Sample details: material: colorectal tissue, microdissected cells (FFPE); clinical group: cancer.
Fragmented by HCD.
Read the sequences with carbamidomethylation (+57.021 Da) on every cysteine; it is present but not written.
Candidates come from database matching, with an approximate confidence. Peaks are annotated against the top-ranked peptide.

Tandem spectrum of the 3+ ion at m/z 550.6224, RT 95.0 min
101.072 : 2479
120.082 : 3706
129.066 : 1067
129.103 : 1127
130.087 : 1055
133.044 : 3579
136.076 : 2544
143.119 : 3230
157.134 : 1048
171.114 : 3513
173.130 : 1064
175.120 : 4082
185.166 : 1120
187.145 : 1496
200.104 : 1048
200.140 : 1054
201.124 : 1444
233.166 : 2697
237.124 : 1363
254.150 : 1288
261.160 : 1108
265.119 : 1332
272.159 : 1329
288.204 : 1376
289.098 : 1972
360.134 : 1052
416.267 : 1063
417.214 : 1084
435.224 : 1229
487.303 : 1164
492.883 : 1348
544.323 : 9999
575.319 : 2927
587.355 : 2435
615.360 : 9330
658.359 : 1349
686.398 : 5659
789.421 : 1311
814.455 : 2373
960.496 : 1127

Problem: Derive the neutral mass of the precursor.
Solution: 1648.845 Da, calculated as (m/z − 1.00728) × 3.

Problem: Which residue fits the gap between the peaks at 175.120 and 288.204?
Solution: The gap comes to 113.084. The residue that fits is leucine or isoleucine (L/I), residue mass 113.084.

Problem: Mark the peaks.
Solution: immonium Q (101.072), internal-AG (129.066), immonium C(cam) (133.044), immonium Y (136.076), a2 (143.119), b2 (171.114), y1 (175.120), internal-QA (200.104), internal-TY-CO (237.124), b3-H2O (254.150), internal-TY (265.119), b3 (272.159), y2 (288.204), internal-CQ (289.098), internal-ACQ (360.134), y3 (416.267), b4-H2O (417.214), b4 (435.224), y4 (487.303), y5 (544.323), y6 (615.360), b7-H2O (658.359), y7 (686.398), y8 (814.455)

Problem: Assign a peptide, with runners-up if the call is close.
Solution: {"VATYVAACQAAGAQLR": "99%"}

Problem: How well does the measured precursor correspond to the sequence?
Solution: The error is +6.0 ppm, given a calculated m/z of 550.6191.